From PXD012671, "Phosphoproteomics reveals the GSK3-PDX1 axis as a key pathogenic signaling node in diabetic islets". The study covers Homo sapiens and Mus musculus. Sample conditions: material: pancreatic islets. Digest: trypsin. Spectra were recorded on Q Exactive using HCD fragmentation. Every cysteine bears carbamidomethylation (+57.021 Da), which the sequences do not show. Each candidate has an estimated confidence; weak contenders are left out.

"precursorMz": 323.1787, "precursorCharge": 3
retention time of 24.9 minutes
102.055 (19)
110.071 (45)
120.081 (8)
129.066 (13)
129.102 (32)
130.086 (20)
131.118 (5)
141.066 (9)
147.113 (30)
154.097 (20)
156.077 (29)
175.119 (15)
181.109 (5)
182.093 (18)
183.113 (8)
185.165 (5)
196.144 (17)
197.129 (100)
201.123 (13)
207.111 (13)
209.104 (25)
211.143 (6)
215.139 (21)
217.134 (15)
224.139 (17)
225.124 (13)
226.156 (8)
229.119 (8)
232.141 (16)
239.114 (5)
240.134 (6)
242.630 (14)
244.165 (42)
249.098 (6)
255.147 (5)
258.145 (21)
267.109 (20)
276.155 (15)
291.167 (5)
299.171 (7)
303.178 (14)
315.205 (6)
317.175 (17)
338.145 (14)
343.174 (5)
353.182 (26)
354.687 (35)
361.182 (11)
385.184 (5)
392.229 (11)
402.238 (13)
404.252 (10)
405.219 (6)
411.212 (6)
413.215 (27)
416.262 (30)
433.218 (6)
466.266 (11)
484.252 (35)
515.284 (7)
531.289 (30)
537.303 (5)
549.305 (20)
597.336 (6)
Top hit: QLEIAHEK - 99%
Elemental formula: C42H70N12O14; Mass error: +0.9 ppm; Matched intensity: 41%; Protein match: Alpha-2-macroglobulin receptor-associated protein (LRPAP1, P30533); Taxon: Homo sapiens; Order not fixed by the main ion series: Q1-E3
Marked peaks:
102.055 (19) imm E
110.071 (45) imm H
120.081 (8) ?
129.066 (13) ?
129.102 (32) y1-H2O
130.086 (20) y1-NH3
131.118 (5) ?
141.066 (9) ?
147.113 (30) y1
154.097 (20) ?
156.077 (29) ?
175.119 (15) ?
181.109 (5) ?
182.093 (18) ?
183.113 (8) ?
185.165 (5) ?
196.144 (17) ?
197.129 (100) ?
201.123 (13) ?
207.111 (13) y3^2
209.104 (25) ?
211.143 (6) ?
215.139 (21) ?
217.134 (15) ?
224.139 (17) b2-H2O
225.124 (13) b2-NH3
226.156 (8) ?
229.119 (8) ?
232.141 (16) ?
239.114 (5) ?
240.134 (6) ?
242.630 (14) y4^2
244.165 (42) ?
249.098 (6) ?
255.147 (5) ?
258.145 (21) y2-H2O
267.109 (20) ?
276.155 (15) y2
291.167 (5) ?
299.171 (7) y5^2
303.178 (14) ?
315.205 (6) ?
317.175 (17) precursor-H2O^3
338.145 (14) AHE internal
343.174 (5) ?
353.182 (26) b3-H2O
354.687 (35) y6-H2O^2
361.182 (11) ?
385.184 (5) ?
392.229 (11) ?
402.238 (13) ?
404.252 (10) ?
405.219 (6) ?
411.212 (6) b7^2
413.215 (27) y3
416.262 (30) ?
433.218 (6) ?
466.266 (11) b4-H2O
484.252 (35) y4
515.284 (7) ?
531.289 (30) ?
537.303 (5) b5-H2O
549.305 (20) ?
597.336 (6) y5